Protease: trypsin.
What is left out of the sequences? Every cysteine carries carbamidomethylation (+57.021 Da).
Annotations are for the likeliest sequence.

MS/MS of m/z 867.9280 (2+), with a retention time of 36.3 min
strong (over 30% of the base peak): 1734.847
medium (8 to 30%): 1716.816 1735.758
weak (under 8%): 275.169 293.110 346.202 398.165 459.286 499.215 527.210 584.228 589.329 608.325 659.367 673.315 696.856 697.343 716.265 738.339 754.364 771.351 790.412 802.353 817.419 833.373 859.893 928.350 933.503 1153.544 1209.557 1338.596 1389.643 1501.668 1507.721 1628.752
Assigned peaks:
ion	m/z
y8	933.503
y12^2	696.856
y13	1507.721
y13^2	754.364
b6	673.315
b7	802.353
b13^2	738.339
b9-17^2	499.215
parent	1734.847
Proposed peptides:
1. NLDKDSEPDIYNAIK: 85%
PTMs: none; Elemental formula: C75H119N19O28; Theoretical neutral mass: 1733.8472 Da; Precursor error: -3.3 ppm; Explained intensity: 63%; Bond coverage: 5 of 14; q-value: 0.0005; Precursor neutral mass: 1733.841 Da; Order not fixed by the main ion series: N1-L2, K4-S6, P8-A13, I14-K15